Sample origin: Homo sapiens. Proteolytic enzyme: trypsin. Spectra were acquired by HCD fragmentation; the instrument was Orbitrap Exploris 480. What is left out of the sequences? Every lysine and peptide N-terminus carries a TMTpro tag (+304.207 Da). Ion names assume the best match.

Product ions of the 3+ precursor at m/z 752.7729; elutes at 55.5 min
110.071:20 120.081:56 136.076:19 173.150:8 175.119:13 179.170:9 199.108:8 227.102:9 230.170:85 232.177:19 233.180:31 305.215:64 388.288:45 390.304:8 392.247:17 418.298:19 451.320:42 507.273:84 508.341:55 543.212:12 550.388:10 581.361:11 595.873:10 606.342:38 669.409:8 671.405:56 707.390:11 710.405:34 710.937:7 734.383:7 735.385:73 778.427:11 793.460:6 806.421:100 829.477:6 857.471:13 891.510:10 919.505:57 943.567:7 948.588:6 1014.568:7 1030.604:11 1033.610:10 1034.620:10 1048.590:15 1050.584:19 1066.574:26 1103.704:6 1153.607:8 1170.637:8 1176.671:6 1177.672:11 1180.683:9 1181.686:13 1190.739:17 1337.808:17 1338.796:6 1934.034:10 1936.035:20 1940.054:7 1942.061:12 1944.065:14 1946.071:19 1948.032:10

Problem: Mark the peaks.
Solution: imm F 120.08 | imm Y 136.08 | intact tag 305.22 | b1 392.25 | y1 451.32 | b2 507.27 | y2 508.34 | y5 2+ 595.87 | b3 606.34 | y6 2+ 669.41 | y3 671.41 | a4 707.39 | b4 735.39 | a5 778.43 | b9 2+ 793.46 | b5 806.42 | a6 891.51 | b6 919.51 | b7 1066.57 | y4 1103.70 | b8 1153.61 | y5 1190.74 | y6 1337.81

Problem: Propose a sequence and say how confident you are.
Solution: SDVEAIFSKYGK - 99%

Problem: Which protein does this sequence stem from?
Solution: Heterogeneous nuclear ribonucleoprotein C-like 1 (HNRNPCL1, O60812), residues 31 to 42; it is shared, with other genes numbering 3.

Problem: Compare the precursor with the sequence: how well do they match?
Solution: Using the theoretical m/z of 752.7734, one obtains an error of -0.6 ppm.

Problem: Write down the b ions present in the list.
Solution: b1, b2, b3, b4, b5, b6, b7, b8 and b9.